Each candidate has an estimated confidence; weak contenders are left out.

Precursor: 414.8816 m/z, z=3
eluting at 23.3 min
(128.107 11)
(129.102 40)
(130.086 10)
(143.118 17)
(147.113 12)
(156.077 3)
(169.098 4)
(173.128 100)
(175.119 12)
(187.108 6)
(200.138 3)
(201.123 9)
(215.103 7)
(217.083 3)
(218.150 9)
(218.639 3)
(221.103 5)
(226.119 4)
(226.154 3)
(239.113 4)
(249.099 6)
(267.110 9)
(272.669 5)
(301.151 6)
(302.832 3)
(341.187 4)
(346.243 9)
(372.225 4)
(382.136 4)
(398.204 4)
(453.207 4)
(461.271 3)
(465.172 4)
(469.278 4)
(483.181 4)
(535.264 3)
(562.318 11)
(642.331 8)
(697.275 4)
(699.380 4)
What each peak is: y(1) +K at 147.113, y(2) +A at 218.150, y(3) +K at 346.243, y(4) +D at 461.271, y(5) +T at 562.318, y(6) +H at 699.380, b(2) +SI at 201.123, y(1)-H2O at 129.102, y(1)-NH3 at 130.086, y(2)-H2O at 200.138, y(6)-H2O^2+ at 341.187, a(2) at 173.128, internal-VD-CO at 187.108, internal-VD at 215.103, internal-TD at 217.083, internal-HT-H2O at 221.103, internal-HT at 239.113, internal-EH-H2O at 249.099, internal-EH at 267.110, internal-DEH at 382.136, internal-DEHT at 483.181
Leading candidate: SIVDEHTDKAK 0.99
Modifications: none | Molecular formula: C52H87N15O20 | Monoisotopic mass: 1241.6252 Da | Mass error: -1.8 ppm | Intensity explained: 71% | Neutral mass: 1241.623 Da

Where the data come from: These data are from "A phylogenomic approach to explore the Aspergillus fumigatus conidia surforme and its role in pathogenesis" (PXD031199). Sample details: material: conidial surface peptides (trypsin shaving); medium: potato dextrose agar. Digested with trypsin. Instrument: Q Exactive HF.